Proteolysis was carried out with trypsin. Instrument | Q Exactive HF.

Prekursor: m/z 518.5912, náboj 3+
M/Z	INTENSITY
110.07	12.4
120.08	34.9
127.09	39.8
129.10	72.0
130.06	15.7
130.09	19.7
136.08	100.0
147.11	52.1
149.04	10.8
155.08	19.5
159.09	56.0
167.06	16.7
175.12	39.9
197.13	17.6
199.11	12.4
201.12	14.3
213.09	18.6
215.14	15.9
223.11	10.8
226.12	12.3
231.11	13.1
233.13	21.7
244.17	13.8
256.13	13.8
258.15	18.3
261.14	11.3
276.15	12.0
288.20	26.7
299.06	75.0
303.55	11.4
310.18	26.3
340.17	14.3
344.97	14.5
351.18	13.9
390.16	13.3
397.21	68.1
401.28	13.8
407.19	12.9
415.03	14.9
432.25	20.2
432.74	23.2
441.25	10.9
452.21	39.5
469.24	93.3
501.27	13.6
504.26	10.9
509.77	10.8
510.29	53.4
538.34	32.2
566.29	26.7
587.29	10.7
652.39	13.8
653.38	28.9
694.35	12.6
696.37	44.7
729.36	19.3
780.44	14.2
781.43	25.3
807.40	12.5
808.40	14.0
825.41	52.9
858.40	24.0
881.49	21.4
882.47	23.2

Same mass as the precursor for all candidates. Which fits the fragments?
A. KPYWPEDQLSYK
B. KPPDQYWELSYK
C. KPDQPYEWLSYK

It is C, KPDQPYEWLSYK. How many b and y ions match? 5 for A, 8 for B and 11 for C.

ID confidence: 99%
Explained peaks:
147.11: y1
310.18: y2
397.21: y3
199.11: y3++
510.29: y4
696.37: y5
825.41: y6
469.24: b4
566.29: b5
729.36: b6
858.40: b7
129.10: y1-H2O
130.09: y1-NH3
340.17: y5-NH3++
807.40: y6-H2O
452.21: b4-NH3
226.12: b4-H2O++
201.12: int(LS)
213.09: int(PD)
390.16: int(PYE)
136.08: imm(Y)
159.09: imm(W)